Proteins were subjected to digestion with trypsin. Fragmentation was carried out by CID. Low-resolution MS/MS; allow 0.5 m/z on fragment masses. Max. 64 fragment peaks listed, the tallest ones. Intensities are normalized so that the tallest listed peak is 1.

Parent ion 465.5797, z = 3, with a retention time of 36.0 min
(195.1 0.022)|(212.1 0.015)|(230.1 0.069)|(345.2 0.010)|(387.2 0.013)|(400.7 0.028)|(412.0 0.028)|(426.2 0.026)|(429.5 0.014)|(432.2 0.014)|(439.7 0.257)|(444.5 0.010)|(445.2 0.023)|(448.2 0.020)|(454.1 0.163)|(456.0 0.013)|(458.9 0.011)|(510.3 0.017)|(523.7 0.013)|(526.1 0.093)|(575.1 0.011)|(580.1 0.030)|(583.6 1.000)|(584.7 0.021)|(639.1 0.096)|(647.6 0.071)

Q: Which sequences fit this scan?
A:
* TQDIDRGVSYLK (0.99)

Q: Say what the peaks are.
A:
* 230.1 = b2
* 412.0 = y7^2
* 526.1 = y9^2
* 583.6 = y10^2
* 647.6 = y11^2

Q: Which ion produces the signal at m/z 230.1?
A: The ion b2 gives the peak at m/z 230.1; it corresponds to the first 2 residues (TQ), charge 1+.

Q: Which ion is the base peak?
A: The annotation at m/z 583.6 is y10^2, which stands for the last 10 residues (DIDRGVSYLK), charge 2+.